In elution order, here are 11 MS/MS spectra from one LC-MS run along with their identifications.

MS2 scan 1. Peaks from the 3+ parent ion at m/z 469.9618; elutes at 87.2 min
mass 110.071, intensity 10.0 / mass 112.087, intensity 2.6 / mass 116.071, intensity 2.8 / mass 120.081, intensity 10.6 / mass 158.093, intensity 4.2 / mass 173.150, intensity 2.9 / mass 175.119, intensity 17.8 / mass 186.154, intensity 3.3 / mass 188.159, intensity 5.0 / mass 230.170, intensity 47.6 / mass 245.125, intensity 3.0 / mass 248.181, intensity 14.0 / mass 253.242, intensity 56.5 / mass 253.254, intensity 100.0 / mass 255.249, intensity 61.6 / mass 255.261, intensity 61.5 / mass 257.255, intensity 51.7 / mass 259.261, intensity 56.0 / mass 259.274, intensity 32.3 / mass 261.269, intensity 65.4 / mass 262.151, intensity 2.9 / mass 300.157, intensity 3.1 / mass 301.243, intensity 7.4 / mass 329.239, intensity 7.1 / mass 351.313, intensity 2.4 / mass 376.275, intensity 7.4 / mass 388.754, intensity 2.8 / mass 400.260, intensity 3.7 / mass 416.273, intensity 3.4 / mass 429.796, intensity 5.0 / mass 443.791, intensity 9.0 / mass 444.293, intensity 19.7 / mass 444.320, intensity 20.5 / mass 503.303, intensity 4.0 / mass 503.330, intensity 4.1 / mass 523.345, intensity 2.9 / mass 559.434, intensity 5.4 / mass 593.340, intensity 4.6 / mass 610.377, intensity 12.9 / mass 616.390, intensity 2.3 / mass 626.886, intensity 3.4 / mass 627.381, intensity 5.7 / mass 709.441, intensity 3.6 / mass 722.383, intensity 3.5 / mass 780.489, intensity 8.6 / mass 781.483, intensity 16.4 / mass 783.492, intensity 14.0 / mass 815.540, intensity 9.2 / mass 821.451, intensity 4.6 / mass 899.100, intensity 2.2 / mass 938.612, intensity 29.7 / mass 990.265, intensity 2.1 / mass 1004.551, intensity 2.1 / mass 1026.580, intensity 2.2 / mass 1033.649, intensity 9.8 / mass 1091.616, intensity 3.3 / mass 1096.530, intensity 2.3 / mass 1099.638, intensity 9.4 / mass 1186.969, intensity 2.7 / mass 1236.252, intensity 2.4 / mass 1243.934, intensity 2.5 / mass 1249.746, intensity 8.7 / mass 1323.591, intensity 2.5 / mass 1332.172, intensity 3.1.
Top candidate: [TMT6plex]-K[TMT6plex]VEAFISR
Reliability: probable, 90%
Species: Mytilus galloprovincialis
What each peak is: 230.170 = tag ion, 175.119 = y1, 120.081 = imm. F, 1033.649 = b5, 815.540 = b3, 443.791 = b4++, 559.434 = a1, 593.340 = y5, 821.451 = y7, 158.093 = y1-NH3, 722.383 = y6, 245.125 = y2-NH3, 262.151 = y2, 112.087 = imm. R-NH3

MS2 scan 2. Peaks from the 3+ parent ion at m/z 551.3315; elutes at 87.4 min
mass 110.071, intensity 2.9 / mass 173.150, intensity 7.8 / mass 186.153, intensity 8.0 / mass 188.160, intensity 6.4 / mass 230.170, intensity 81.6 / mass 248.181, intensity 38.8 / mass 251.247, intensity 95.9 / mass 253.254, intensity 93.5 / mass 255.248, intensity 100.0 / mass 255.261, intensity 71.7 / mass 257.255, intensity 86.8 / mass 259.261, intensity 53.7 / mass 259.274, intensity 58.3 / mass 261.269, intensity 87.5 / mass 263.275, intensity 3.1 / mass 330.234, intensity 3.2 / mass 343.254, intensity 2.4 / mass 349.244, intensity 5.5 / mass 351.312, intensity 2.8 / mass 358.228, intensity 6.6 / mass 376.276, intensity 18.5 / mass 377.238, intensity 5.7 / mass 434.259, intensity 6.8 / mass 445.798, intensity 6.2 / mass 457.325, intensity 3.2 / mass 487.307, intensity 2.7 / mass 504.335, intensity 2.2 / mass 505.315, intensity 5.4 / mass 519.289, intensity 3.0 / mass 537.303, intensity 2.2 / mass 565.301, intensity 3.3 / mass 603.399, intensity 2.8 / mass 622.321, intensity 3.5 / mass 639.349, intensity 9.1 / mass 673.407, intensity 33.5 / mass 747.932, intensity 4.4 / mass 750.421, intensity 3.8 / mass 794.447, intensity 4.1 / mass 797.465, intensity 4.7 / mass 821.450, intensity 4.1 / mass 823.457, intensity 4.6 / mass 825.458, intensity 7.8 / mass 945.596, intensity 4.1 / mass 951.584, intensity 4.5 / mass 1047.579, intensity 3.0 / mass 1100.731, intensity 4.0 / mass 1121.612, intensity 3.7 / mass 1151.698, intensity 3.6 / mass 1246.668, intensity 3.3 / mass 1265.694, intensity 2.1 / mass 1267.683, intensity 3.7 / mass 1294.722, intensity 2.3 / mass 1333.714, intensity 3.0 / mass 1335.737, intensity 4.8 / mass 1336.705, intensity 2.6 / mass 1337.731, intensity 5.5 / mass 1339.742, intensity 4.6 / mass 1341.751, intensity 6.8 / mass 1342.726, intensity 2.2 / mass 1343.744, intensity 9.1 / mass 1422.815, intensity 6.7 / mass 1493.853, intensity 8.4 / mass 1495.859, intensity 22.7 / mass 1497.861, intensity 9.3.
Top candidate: [TMT6plex]-FGMGK[TMT6plex]PAEK[TMT6plex]
Reliability: probable, 90%
Species: Mytilus galloprovincialis
What each peak is: 230.170 = tag ion, 673.407 = y4, 376.276 = y1, 434.259 = b2, 377.238 = b1, 349.244 = a1, 505.315 = y2, 622.321 = b4, 565.301 = b3, 487.307 = y2-H2O, 537.303 = a3

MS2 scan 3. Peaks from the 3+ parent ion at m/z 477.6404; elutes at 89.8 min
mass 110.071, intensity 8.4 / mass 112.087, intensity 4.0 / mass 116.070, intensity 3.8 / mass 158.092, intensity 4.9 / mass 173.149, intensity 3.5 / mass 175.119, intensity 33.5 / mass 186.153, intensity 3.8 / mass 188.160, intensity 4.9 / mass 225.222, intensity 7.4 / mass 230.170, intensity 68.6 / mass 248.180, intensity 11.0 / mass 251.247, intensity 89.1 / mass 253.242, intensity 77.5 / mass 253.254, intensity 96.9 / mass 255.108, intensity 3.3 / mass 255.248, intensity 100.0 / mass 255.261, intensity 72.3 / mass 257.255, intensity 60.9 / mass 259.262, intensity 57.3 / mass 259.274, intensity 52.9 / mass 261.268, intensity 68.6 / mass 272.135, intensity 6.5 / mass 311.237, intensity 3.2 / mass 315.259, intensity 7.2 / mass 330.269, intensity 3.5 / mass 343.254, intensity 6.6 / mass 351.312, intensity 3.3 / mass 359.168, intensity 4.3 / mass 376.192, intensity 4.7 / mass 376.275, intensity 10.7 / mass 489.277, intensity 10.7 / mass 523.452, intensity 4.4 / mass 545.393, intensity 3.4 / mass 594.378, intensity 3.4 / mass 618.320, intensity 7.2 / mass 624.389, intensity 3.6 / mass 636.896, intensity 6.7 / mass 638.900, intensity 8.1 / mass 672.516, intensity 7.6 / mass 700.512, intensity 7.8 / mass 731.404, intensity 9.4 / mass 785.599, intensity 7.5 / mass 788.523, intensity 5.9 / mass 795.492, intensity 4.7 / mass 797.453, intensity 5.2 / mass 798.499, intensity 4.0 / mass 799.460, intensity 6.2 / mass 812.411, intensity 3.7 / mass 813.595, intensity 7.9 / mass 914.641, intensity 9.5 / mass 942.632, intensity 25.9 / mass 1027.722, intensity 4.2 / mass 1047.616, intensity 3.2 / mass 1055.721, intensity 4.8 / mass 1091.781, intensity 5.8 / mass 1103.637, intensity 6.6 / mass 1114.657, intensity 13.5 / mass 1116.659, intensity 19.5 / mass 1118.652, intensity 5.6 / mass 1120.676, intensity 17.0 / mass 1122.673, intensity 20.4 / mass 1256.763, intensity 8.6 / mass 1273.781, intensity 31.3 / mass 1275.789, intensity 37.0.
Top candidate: [TMT6plex]-LK[TMT6plex]IEISNR
Reliability: probable, 90%
Species: Mytilus galloprovincialis
What each peak is: 230.170 = tag ion, 175.119 = y1, 942.632 = b4, 489.277 = y4, 914.641 = a4, 731.404 = y6, 813.595 = b3, 700.512 = b2, 672.516 = a2, 785.599 = a3, 315.259 = a1, 618.320 = y5, 343.254 = b1, 272.135 = y2-NH3, 158.092 = y1-NH3, 1055.721 = b5, 376.192 = y3, 359.168 = y3-NH3, 1027.722 = a5, 112.087 = imm. R-NH3

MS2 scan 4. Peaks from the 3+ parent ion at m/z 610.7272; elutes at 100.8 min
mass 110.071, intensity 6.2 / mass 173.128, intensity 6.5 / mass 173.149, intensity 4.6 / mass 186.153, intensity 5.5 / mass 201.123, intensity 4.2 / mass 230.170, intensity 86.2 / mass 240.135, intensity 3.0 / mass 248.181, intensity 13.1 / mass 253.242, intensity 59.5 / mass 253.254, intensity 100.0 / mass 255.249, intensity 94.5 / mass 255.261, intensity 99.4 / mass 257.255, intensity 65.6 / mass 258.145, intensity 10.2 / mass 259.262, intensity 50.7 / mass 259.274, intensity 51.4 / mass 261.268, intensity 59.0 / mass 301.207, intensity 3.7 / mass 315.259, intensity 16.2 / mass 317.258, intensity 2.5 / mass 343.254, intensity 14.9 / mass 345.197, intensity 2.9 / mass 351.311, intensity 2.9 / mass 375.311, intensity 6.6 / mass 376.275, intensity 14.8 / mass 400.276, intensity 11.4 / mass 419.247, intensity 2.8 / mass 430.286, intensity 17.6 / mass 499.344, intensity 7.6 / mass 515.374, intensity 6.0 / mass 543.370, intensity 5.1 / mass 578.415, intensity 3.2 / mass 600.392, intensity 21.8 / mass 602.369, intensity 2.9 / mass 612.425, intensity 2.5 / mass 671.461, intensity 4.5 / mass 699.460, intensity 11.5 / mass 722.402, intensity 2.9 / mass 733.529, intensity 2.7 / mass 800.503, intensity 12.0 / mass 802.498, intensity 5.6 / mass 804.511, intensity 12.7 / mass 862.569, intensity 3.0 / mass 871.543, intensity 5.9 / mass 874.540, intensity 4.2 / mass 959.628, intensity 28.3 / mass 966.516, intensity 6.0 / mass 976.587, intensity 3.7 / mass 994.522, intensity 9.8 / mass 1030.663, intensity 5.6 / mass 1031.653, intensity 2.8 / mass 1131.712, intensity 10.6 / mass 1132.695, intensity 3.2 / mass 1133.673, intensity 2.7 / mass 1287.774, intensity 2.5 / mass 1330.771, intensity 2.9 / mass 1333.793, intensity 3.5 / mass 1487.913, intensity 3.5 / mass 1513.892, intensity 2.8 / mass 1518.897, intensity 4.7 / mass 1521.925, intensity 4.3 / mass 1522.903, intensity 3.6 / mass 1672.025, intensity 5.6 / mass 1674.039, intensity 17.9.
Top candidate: [TMT6plex]-ISIGVTAPEK[TMT6plex]K[TMT6plex]
Reliability: secure, 99%
What each peak is: 230.170 = tag ion, 959.628 = y4, 600.392 = b4, 430.286 = b2, 315.259 = a1, 343.254 = b1, 376.275 = y1, 800.503 = b6, 699.460 = b5, 1131.712 = y6, 515.374 = a3, 871.543 = b7, 1030.663 = y5, 543.370 = b3, 671.461 = a5, 1487.913 = y10, 862.569 = y3, 733.529 = y2

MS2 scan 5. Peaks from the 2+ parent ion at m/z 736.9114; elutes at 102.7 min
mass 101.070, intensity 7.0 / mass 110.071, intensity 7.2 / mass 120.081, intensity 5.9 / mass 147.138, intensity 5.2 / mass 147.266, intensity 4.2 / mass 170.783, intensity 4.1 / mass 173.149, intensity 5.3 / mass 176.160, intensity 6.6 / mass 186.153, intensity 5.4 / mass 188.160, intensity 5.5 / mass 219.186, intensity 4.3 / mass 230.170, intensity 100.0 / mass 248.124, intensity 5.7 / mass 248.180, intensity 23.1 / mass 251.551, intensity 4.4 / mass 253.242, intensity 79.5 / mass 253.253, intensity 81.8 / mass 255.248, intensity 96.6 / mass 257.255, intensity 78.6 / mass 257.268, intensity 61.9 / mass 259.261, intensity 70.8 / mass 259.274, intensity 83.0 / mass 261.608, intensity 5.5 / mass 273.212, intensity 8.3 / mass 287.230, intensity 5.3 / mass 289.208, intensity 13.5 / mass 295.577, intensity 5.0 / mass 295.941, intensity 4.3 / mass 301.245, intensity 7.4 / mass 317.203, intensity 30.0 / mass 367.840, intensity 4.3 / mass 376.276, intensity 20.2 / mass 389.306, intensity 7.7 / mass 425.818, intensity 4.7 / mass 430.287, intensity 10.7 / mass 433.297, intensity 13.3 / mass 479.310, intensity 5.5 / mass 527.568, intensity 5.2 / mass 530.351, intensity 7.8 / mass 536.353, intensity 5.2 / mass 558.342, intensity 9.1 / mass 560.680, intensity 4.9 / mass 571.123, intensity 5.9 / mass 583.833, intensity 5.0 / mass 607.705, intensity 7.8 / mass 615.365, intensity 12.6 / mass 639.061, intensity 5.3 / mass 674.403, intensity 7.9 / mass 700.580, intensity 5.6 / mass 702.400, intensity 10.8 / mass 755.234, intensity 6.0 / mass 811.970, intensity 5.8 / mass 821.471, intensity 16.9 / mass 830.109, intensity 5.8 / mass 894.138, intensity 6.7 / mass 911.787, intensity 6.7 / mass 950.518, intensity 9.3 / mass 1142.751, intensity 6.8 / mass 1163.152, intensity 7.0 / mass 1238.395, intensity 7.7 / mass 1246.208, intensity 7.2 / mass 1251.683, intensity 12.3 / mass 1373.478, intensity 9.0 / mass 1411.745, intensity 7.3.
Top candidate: [TMT6plex]-SLQGSFTM[Oxidation]K[TMT6plex]
Reliability: probable, 90%
What each peak is: 230.170 = tag ion, 317.203 = b1, 376.276 = y1, 289.208 = a1, 615.365 = b4, 702.400 = b5, 430.287 = b2, 950.518 = b7, 558.342 = b3, 674.403 = a5, 530.351 = a3, 101.070 = imm. Q, 120.081 = imm. F

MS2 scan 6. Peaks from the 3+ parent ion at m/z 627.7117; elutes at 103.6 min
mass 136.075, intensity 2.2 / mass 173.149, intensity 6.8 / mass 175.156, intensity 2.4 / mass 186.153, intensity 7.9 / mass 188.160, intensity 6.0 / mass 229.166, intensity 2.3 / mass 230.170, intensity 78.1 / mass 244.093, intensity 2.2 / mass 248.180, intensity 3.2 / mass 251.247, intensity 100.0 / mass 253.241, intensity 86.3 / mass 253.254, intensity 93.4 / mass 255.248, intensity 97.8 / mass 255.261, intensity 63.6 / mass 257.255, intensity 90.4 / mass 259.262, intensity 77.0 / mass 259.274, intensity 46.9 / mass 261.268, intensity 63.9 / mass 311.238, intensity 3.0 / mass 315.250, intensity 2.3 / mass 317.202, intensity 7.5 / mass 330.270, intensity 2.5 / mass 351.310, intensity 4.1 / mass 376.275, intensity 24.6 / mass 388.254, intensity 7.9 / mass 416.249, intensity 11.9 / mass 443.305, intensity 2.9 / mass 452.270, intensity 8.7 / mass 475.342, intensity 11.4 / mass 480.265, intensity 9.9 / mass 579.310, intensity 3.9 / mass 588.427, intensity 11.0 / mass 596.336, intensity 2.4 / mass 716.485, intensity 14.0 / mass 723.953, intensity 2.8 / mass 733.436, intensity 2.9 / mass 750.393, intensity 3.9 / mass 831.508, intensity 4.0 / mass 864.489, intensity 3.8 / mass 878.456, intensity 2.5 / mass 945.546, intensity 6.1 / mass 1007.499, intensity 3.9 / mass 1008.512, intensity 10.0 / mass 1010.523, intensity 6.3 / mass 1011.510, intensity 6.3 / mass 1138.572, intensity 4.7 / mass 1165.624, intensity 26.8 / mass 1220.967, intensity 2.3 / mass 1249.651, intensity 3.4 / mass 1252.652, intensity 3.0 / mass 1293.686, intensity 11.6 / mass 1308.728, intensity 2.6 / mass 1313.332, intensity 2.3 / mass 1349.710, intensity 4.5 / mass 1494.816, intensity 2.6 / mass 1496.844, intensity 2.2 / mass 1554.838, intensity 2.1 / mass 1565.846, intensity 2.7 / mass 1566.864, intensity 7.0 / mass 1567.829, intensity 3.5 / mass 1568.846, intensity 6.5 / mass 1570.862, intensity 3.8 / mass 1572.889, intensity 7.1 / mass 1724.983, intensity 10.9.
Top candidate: [TMT6plex]-WYK[TMT6plex]NDQLVK[TMT6plex]
Reliability: probable, 90%
Species: Mytilus galloprovincialis
What each peak is: 230.170 = tag ion, 1165.624 = b5, 376.275 = y1, 716.485 = y4, 416.249 = b1, 1293.686 = b6, 475.342 = y2, 588.427 = y3, 388.254 = a1, 945.546 = y6, 831.508 = y5, 579.310 = b2, 733.436 = y8++, 136.075 = imm. Y

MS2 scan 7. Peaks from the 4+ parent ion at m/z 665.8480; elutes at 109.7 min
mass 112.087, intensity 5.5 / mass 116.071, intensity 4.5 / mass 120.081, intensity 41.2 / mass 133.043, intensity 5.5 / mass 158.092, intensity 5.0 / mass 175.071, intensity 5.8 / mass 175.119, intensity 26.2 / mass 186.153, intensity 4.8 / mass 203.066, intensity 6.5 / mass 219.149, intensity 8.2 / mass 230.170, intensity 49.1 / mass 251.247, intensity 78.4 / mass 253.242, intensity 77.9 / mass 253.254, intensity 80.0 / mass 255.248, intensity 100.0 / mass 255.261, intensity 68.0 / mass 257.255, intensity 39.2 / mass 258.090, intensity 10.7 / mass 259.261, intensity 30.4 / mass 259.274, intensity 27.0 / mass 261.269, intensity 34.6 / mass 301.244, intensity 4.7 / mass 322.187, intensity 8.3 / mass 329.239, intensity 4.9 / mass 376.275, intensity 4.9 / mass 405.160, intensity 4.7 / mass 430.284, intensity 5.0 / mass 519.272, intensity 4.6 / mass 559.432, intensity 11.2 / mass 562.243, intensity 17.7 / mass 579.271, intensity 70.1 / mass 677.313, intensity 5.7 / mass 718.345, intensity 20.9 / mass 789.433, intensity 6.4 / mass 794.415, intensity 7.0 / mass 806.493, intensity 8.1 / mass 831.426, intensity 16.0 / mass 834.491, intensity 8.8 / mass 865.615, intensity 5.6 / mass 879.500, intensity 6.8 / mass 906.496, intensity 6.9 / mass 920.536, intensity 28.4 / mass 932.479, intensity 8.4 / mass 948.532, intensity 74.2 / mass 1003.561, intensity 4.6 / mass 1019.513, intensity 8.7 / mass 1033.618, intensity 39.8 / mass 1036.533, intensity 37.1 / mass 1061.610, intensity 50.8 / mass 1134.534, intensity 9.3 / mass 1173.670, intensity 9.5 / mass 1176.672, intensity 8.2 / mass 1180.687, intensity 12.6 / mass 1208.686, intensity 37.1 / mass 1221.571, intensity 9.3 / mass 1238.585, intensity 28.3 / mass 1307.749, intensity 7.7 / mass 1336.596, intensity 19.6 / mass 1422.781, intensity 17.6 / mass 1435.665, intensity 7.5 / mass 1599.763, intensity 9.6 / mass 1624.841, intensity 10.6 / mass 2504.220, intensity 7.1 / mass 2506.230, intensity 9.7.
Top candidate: [TMT6plex]-K[TMT6plex]C[Carbamidomethyl]SNLFVDSDSTLRPC[Carbamidomethyl]FR
Reliability: secure, 99%
Species: Mytilus galloprovincialis
What each peak is: 948.532 = b4, 579.271 = y4, 1061.610 = b5, 230.170 = tag ion, 120.081 = imm. F, 1033.618 = a5, 1036.533 = y8, 1208.686 = b6, 920.536 = a4, 1238.585 = y10, 175.119 = y1, 718.345 = y5-NH3, 1336.596 = y11-NH3, 562.243 = y4-NH3, 1422.781 = b8, 831.426 = y6-NH3, 1180.687 = a6, 559.432 = a1, 258.090 = int(PC[Carbamidomethyl]), 1624.841 = b10, 1599.763 = y13, 1134.534 = y9-NH3, 1221.571 = y10-NH3, 834.491 = b3, 1019.513 = y8-NH3, 932.479 = y7-NH3, 322.187 = y2, 806.493 = a3, 1307.749 = b7, 1435.665 = y12-NH3, 203.066 = int(DS), 175.071 = int(DS-CO), 677.313 = y11++, 133.043 = imm. C(cam), 112.087 = imm. R-NH3, 158.092 = y1-NH3, 405.160 = int(PC[Carbamidomethyl]F)

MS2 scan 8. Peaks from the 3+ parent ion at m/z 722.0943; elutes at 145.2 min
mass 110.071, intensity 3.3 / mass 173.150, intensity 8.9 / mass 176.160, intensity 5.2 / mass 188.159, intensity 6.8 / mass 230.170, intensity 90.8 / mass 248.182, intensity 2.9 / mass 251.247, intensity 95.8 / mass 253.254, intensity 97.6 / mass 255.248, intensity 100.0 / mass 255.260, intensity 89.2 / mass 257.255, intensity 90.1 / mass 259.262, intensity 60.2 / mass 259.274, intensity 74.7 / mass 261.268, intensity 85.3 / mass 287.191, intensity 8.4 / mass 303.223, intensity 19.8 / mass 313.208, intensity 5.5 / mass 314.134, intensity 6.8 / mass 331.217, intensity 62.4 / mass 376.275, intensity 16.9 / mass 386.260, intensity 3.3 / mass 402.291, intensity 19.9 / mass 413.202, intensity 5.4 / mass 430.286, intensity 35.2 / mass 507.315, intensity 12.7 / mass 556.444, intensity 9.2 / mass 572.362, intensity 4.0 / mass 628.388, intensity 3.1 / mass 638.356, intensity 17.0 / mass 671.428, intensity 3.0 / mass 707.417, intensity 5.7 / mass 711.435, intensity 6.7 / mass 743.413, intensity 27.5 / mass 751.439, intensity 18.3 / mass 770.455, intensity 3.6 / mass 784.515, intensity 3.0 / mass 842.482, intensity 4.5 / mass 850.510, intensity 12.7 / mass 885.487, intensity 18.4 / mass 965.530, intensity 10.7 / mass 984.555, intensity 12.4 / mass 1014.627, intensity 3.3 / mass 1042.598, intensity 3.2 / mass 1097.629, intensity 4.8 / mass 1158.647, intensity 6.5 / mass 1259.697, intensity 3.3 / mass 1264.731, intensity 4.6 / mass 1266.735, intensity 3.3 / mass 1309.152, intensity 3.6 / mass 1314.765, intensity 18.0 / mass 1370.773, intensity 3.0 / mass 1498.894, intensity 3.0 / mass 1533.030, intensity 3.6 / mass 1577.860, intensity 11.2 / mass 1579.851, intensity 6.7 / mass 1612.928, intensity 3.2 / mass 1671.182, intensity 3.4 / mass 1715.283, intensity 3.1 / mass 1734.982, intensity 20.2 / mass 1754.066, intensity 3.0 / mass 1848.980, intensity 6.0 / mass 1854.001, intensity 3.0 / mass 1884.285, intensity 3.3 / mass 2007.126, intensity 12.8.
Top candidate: [TMT6plex]-TVPTDVK[TMT6plex]DVLMMK[TMT6plex]
Reliability: secure, 99%
Species: Mytilus galloprovincialis
What each peak is: 230.170 = tag ion, 331.217 = b1, 430.286 = b2, 743.413 = b5, 1734.982 = y11, 402.291 = a2, 303.223 = a1, 885.487 = int(PTDVK[TMT6plex]D), 751.439 = y4, 1314.765 = b8, 638.356 = y3, 376.275 = y1, 850.510 = y5, 507.315 = y2, 965.530 = y6, 314.134 = int(PTD), 711.435 = y8++, 707.417 = b9++, 413.202 = int(VPTD), 842.482 = b6, 572.362 = int(DVK[TMT6plex]), 770.455 = int(PTDVK[TMT6plex]), 628.388 = b4, 671.428 = int(VK[TMT6plex]DV)

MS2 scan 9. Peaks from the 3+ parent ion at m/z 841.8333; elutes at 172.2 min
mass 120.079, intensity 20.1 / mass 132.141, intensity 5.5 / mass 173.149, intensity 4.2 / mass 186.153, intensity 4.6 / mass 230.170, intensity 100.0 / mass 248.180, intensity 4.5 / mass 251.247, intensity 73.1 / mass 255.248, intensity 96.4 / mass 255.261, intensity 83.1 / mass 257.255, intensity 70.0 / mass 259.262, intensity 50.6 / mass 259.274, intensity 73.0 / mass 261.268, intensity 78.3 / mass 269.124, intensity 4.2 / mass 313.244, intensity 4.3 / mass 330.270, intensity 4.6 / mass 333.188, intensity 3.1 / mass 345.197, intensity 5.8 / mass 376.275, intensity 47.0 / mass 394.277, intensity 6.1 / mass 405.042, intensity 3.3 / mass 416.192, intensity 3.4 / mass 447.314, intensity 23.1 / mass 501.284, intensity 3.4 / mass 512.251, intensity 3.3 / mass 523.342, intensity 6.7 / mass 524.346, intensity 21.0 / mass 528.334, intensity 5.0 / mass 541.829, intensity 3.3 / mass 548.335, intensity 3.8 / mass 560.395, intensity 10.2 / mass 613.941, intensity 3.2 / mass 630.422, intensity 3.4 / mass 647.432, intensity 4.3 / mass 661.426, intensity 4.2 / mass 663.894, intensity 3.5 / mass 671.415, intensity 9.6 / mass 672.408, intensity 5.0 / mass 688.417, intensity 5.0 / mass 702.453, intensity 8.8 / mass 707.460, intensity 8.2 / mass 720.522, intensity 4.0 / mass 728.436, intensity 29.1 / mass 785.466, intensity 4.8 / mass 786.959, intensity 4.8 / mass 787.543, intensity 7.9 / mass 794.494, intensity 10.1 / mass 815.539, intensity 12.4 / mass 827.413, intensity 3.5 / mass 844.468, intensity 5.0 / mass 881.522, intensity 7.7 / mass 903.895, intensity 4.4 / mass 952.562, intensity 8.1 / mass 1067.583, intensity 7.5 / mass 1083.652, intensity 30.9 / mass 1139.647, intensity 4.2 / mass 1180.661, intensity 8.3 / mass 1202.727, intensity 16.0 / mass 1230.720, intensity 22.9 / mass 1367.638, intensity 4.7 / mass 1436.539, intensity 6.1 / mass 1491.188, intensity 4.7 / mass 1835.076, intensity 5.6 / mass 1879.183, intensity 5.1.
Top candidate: [TMT6plex]-DK[TMT6plex]IPGNFLLDASSFIAK[TMT6plex]
Reliability: secure, 99%
What each peak is: 230.170 = tag ion, 376.275 = y1, 1083.652 = b6, 447.314 = y2, 1230.720 = b7, 120.079 = imm. F, 1202.727 = a7, 815.539 = b3, 560.395 = y3, 794.494 = y5, 702.453 = b2, 1180.661 = y9, 707.460 = y4, 952.562 = y7, 787.543 = a3, 881.522 = y6, 1067.583 = y8, 345.197 = b1, 672.408 = b8++, 269.124 = int(PGN), 663.894 = b8-NH3++, 416.192 = int(PGNF)

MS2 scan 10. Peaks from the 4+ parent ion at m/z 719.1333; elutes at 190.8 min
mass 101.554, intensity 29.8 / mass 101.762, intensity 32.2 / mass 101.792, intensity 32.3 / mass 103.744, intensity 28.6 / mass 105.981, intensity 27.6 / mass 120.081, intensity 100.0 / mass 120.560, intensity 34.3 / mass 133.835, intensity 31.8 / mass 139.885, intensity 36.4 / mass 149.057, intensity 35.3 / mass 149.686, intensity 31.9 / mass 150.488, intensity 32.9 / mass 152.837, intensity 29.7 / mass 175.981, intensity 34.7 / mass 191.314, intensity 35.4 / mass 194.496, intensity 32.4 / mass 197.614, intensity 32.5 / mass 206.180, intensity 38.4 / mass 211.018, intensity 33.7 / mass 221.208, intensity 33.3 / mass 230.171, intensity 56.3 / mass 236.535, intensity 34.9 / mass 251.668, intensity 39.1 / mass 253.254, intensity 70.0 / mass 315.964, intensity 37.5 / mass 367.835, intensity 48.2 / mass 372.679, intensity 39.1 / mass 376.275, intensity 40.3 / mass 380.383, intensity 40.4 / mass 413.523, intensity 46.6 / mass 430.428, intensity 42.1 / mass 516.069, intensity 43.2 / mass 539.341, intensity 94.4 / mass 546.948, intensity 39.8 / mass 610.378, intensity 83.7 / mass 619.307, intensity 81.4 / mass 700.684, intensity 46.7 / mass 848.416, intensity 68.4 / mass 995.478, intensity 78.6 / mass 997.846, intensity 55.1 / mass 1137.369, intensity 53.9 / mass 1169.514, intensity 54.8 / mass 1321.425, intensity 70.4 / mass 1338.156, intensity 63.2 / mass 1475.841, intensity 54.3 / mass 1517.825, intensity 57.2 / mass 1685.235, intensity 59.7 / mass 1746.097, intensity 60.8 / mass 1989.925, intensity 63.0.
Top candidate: [TMT6plex]-TC[Carbamidomethyl]AGQTFLAGVDALTNVSDLAYK[TMT6plex]
Reliability: probable, 90%
Species: Mytilus galloprovincialis
What each peak is: 120.081 = imm. F, 539.341 = y2, 610.378 = y3, 619.307 = b4, 995.478 = b7, 848.416 = b6, 230.171 = tag ion, 376.275 = y1

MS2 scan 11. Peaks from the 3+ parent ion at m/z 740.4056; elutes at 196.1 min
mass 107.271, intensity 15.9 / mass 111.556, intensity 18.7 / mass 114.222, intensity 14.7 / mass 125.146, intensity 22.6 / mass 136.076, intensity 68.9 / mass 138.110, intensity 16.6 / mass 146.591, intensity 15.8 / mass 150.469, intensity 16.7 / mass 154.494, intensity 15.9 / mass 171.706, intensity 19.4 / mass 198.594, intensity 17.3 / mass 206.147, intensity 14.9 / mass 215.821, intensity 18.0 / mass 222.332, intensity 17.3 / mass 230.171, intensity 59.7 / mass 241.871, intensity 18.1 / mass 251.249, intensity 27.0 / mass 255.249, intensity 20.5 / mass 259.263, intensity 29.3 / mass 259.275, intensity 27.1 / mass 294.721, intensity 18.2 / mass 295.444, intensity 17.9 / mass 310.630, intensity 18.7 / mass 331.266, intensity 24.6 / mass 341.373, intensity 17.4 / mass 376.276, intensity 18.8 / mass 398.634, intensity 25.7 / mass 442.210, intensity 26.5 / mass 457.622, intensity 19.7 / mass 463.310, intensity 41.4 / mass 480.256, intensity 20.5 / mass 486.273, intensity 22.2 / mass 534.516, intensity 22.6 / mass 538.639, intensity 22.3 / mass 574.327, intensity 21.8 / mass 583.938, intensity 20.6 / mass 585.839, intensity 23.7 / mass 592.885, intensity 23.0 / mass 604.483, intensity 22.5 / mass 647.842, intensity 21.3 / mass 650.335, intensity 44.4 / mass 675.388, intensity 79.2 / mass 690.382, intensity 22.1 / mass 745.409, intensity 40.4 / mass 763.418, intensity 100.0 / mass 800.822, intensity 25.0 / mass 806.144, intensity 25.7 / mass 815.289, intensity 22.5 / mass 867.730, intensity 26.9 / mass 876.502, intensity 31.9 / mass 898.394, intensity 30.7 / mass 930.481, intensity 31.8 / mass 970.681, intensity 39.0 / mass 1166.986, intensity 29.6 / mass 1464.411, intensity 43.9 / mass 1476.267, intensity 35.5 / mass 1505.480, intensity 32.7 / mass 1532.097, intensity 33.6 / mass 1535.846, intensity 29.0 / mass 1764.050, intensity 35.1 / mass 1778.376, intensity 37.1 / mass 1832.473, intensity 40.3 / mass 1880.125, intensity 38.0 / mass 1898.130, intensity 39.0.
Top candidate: [TMT6plex]-DFASILLTYAGYPDSK[TMT6plex]
Reliability: probable, 90%
Species: Mytilus galloprovincialis
What each peak is: 763.418 = b5, 675.388 = y4, 136.076 = imm. Y, 230.171 = tag ion, 650.335 = b4, 463.310 = y2, 745.409 = b5-H2O, 876.502 = b6, 376.276 = y1

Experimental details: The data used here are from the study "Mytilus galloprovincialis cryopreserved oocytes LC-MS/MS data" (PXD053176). The sample was obtained from Mytilus galloprovincialis. Recorded for this sample: material: oocytes; multiplexed conditions: seawater control, DMSO 1.5 M, ethylene glycol 1.5 M, each cryoprotectant with flash freezing or monitored slow freezing; fraction: 7. Proteins were digested with trypsin. MS instrument: LTQ Orbitrap Elite.